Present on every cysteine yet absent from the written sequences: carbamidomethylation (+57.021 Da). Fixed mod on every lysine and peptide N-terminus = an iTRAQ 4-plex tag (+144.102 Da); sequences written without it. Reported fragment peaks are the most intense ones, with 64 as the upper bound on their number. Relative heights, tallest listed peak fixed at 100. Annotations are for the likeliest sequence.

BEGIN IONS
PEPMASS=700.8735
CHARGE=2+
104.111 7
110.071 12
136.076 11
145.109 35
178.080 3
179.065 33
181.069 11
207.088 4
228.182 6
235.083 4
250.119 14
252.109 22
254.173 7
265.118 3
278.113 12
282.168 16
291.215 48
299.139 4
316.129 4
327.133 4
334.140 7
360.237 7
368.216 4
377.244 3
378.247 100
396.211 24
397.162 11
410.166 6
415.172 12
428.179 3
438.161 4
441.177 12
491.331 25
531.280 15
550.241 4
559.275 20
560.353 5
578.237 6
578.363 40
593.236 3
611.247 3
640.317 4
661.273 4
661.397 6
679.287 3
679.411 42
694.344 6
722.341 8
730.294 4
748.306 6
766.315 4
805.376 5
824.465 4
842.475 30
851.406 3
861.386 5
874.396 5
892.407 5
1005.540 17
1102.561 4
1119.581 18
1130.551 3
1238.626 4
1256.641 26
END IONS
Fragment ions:
* 291.215 = y1 +K
* 378.247 = y2 +S
* 491.331 = y3 +I
* 578.363 = y4 +S
* 679.411 = y5 +T
* 842.475 = y6 +Y
* 1005.540 = y7 +Y
* 1119.581 = y8 +N
* 282.168 = b1 +H
* 396.211 = b2 +N
* 559.275 = b3 +Y
* 722.341 = b4 +Y
* 360.237 = y2-H2O
* 560.353 = y4-H2O
* 661.397 = y5-H2O
* 824.465 = y6-H2O
* 1102.561 = y8-NH3
* 805.376 = b5-H2O
* 892.407 = b6-H2O
* 254.173 = a1
* 368.216 = a2
* 531.280 = a3
* 694.344 = a4
* 250.119 = NY-CO internal
* 265.118 = YT internal
* 278.113 = NY internal
* 299.139 = YY-CO internal
* 327.133 = YY internal
* 428.179 = YYT internal
* 441.177 = NYY internal
* 110.071 = Imm-H
* 136.076 = Imm-Y
* 145.109 = cleaved tag
Candidate: HNYYTSISK (0.99)
Chemical formula: C58[13C]6H97N15[15N]2O18
Calculated monoisotopic mass: 1399.7339 Da
Mass error: -1.1 ppm
Matched intensity: 72%
Backbone bonds with an ion: 8 of 8
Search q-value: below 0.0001
Source protein: Phosphoglycerate mutase 2 (Pgam2, O70250)
Protein positions: 130-138
Measured neutral mass: 1399.732 Da

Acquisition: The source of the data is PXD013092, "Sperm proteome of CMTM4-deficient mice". The sample analysed here came from Mus musculus. Recorded for this sample: material: sperm; itraq mix: Cmtm4 knockout and wild type. Digestion enzyme: trypsin. The instrument used was Q Exactive.